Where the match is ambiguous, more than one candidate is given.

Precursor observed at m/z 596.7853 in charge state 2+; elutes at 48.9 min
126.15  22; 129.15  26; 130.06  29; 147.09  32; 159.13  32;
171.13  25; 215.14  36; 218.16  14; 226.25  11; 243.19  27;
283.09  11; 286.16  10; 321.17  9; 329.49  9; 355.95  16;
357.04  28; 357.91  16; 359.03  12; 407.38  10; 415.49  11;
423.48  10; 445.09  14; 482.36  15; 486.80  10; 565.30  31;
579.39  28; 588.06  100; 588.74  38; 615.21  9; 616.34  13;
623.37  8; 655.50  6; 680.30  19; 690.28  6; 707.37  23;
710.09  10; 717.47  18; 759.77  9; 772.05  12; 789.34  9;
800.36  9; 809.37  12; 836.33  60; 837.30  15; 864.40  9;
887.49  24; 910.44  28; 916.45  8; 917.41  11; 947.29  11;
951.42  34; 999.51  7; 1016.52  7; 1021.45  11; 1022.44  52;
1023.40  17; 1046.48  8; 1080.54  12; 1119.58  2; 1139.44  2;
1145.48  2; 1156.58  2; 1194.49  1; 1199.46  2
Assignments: 147.09 -> y1, 218.16 -> y2, 707.37 -> y6, 836.33 -> y7, 1022.44 -> y8, 171.13 -> b1, 357.04 -> b2, 615.21 -> b4, 789.34 -> b6, 1046.48 -> b8, 129.15 -> y1-H2O, 130.06 -> y1-NH3, 690.28 -> y6-NH3, 588.06 -> parent-H2O^2, 588.74 -> parent-NH3^2, 159.13 -> immonium W, 837.30 -> y7 13C, 1023.40 -> y8 13C
First choice: (ac)-KWEESSWAK - 80% / K(ac)WEESSWAK - 10%
From protein: Large ribosomal subunit protein eL14 (rpl14, Q6DRN7)

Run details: The material is from Danio rerio. Recorded for this sample: material: extracellular vesicles. Proteolytic enzyme: trypsin. MS/MS on LTQ Orbitrap, fragmentation by HCD. Fragment m/z values are accurate only to about 0.5.